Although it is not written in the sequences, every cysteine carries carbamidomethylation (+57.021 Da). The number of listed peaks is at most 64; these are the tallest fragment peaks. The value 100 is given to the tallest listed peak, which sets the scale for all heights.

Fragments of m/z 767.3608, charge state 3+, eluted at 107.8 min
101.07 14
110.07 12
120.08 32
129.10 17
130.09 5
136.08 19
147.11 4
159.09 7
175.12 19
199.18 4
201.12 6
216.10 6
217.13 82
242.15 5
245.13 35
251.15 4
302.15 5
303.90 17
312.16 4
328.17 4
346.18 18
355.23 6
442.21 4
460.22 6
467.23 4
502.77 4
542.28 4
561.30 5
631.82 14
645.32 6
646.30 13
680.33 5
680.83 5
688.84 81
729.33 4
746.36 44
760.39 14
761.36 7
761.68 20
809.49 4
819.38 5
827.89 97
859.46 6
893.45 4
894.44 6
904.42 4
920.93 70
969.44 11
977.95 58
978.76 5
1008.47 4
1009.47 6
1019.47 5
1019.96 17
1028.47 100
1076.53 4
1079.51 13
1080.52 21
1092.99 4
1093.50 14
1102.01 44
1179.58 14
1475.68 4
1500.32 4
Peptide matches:
1. PFTNWYDNGSNQVAFGRGNR - 99%
Chemical formula: C101H142N32O31; Precursor mass error: +3.8 ppm; Backbone bonds with an ion: 11 of 19; Precursor neutral mass: 2299.061 Da
Interpreted peaks:
imm. Q: 101.07
imm. F: 120.08
imm. Y: 136.08
imm. W: 159.09
y1: 175.12
internal TN: 216.10
a2: 217.13
b2: 245.13
b3-H2O: 328.17
b3: 346.18
b4-H2O: 442.21
b4: 460.22
y9++: 502.77
y5-NH3: 542.28
y12++: 631.82
b5: 646.30
y13-NH3++: 680.33
y13-NH3++ iso1: 680.83
y13++: 688.84
y14++: 746.36
y7-NH3: 760.39
p-H2O+++: 761.36
p-NH3+++: 761.68
y15-NH3++: 819.38
y15++: 827.89
y8-NH3: 859.46
y16++: 920.93
b17-NH3++: 969.44
b17++: 977.95
y18-H2O++: 1019.47
y18-NH3++: 1019.96
y18++: 1028.47
y19-NH3++: 1093.50
y19++: 1102.01

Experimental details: Sample organism: Homo sapiens. Sample details: material: stimulated saliva; extract: LysC and trypsin digest; method: nano-LC C18 reversed phase, Q Exactive HF, top12 DDA HCD. Fragmentation was done with HCD.